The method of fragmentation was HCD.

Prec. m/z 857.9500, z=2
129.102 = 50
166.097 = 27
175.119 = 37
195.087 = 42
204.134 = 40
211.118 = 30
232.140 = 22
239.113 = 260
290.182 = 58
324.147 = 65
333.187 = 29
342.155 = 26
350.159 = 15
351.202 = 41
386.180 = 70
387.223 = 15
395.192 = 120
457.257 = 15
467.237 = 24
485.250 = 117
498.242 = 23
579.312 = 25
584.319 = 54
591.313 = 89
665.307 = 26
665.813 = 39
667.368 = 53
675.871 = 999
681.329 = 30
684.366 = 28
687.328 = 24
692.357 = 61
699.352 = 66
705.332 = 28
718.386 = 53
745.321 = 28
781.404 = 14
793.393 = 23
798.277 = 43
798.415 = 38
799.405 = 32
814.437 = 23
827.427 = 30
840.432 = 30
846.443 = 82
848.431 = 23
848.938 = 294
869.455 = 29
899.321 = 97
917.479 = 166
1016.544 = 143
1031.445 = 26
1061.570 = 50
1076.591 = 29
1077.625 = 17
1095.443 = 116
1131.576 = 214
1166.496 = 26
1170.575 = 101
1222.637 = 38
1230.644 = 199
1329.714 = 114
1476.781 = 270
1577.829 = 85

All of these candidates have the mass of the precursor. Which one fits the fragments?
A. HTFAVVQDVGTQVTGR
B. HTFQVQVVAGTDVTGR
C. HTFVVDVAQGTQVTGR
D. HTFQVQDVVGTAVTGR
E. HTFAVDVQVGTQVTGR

C, sequence HTFVVDVAQGTQVTGR. Match counts for b and y ions: 9 for A, 9 for B, 19 for C, 8 for D and 9 for E.

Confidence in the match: almost certain, 99%
Marked peaks: 175.119 = y1 | 211.118 = a2 | 232.140 = y2 | 239.113 = b2 | 333.187 = y3 | 386.180 = b3 | 457.257 = a4 | 467.237 = b4-H2O | 485.250 = b4 | 584.319 = b5 | 681.329 = b6-H2O | 699.352 = b6 | 718.386 = y7 | 798.415 = b7 | 846.443 = y8 | 848.938 = prec-H2O++ | 869.455 = b8 | 917.479 = y9 | 1016.544 = y10 | 1131.576 = y11 | 1230.644 = y12 | 1329.714 = y13 | 1476.781 = y14 | 1577.829 = y15